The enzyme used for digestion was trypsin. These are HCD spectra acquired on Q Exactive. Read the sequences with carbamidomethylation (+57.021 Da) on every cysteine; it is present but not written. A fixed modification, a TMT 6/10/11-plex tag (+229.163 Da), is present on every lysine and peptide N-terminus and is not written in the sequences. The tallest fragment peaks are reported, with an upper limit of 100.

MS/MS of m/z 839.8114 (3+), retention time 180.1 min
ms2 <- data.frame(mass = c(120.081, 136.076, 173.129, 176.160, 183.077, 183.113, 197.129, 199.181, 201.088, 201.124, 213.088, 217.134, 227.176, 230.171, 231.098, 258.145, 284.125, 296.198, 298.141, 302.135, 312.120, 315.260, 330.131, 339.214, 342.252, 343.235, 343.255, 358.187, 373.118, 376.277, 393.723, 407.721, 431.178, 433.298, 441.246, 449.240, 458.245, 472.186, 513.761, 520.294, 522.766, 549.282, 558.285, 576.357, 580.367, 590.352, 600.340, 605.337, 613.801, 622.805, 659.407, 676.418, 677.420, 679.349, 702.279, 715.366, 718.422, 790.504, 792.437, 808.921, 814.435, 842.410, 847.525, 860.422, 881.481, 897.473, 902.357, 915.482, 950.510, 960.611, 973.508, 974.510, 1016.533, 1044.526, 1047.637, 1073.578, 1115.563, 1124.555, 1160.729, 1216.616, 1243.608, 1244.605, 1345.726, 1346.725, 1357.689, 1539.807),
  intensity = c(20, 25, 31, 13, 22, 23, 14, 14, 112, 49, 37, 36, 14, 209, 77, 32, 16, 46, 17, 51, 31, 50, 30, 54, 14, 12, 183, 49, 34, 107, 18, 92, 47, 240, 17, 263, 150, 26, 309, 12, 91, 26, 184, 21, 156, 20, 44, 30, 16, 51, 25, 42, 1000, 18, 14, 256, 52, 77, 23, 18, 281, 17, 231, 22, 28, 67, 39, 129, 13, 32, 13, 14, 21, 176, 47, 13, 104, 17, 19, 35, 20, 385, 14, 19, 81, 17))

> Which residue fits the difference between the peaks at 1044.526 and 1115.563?
Delta = 71.037; match: alanine (A) (residue mass 71.037).

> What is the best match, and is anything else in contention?
IPCDVTEAEIISLGLPFGK
Chance of being right: 90%

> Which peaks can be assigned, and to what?
677.420: y4, 1244.605: b9, 814.435: b5, 715.366: b4, 433.298: y2, 847.525: y6, 230.171: tag ion, 343.255: b1, 1044.526: b7, 580.367: y3, 915.482: b6, 201.088: int(EA), 376.277: y1, 1115.563: b8, 1357.689: b10, 790.504: y5, 231.098: int(TE), 897.473: b6-H2O, 339.214: y4++, 302.135: int(TEA), 315.260: a1, 201.124: int(VT), 1047.637: y8, 431.178: int(TEAE), 600.340: b3, 213.088: int(TE-H2O), 1216.616: a9, 373.118: int(PCD), 258.145: int(SLG), 960.611: y7, 173.129: int(VT-CO), 312.120: int(EAE-H2O), 330.131: int(EAE), 472.186: int(PCDV), 659.407: y4-H2O, 183.113: int(VT-H2O), 183.077: int(EA-H2O), 1016.533: a7, 120.081: immonium F, 1160.729: y9, 1539.807: b12-H2O, 284.125: int(TEA-H2O), 227.176: int(II), 702.279: int(PCDVTE), 199.181: int(II-CO)

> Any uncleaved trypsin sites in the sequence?
No site was missed.

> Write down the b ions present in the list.
b1, b3, b4, b5, b6, b7, b8, b9 and b10.